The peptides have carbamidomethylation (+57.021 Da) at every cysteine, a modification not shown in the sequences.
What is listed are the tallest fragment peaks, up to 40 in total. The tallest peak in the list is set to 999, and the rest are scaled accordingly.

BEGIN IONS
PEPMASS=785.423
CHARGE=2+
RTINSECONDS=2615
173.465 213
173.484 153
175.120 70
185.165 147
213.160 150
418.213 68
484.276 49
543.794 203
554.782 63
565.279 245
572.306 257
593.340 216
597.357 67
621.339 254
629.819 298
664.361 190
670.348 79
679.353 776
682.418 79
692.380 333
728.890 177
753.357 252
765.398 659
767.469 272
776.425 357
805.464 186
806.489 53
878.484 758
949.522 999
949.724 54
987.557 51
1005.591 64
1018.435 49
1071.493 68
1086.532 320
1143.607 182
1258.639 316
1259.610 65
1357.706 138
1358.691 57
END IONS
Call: LVVDGHAITVFNER
Certainty: 99%
Mods: none | Theoretical neutral mass: 1568.8311 Da | Explained intensity: 75% | Bond coverage: 11 of 13 | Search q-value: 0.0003 | Neutral mass: 1568.831 Da
Fragment matches: 175.120 = y1, 185.165 = a2, 213.160 = b2, 418.213 = y3, 484.276 = b5, 543.794 = y9^2+, 565.279 = y4, 572.306 = y10^2+, 621.339 = b6, 629.819 = y11^2+, 670.348 = y12-H2O^2+, 679.353 = y12^2+, 692.380 = b7, 728.890 = y13^2+, 765.398 = y6, 776.425 = precursor-H2O^2+, 805.464 = b8, 878.484 = y7, 949.522 = y8, 1005.591 = b10, 1143.607 = y10, 1258.639 = y11, 1357.706 = y12

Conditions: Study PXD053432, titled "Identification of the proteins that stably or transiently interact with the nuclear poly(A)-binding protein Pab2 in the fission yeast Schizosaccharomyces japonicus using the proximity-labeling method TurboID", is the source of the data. The sample originates from Schizosaccharomyces japonicus. Sample details: material: vegetative cells; genotype: Pab2-TurboID fusion; treatment: bait: Pab2-TurboID proximity labeling; extract: streptavidin enrichment of biotinylated proteins. The protein sample was treated with trypsin for digestion. Mass spectrometer: Orbitrap Fusion. Fragmentation method: HCD.